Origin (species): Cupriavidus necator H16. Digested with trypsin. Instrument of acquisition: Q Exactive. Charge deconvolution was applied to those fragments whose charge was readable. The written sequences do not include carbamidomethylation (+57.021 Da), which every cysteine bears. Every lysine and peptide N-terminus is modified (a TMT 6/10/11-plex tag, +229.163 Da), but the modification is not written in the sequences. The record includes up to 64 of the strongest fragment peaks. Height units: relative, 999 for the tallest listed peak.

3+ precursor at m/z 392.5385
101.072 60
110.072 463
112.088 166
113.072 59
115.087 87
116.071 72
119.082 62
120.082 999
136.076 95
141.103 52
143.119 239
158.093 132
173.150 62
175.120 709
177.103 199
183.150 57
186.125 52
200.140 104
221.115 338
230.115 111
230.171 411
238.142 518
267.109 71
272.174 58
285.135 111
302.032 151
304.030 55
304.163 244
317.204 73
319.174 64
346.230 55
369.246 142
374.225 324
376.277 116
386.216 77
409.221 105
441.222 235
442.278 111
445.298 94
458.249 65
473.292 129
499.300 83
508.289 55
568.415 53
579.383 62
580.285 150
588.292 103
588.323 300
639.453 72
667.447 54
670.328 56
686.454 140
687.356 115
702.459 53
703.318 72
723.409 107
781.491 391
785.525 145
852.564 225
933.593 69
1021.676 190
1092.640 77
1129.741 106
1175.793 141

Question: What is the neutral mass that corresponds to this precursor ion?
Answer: 1174.594 Da [(m/z − 1.00728) × 3].

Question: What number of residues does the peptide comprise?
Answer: It contains 8 residues.

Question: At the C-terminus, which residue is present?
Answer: R, arginine.

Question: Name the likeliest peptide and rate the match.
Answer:
- SGVDFHER (prob. 0.99)

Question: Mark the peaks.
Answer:
ion	m/z
immonium F	120.082
y1	175.120
immonium H	110.072
whole tag	230.171
y3²⁺	221.115
b2	374.225
b4	588.323
y2	304.163
y3	441.222
immonium R-NH3	112.088
y1-NH3	158.093
b3	473.292
int. FH	285.135
y4	588.292
a3	445.298
b1	317.204
y5	703.318
int. HE	267.109
a2	346.230

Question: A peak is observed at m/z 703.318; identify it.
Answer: The ion at m/z 703.318 is y5, corresponding to the last 5 residues (DFHER), charge 1+.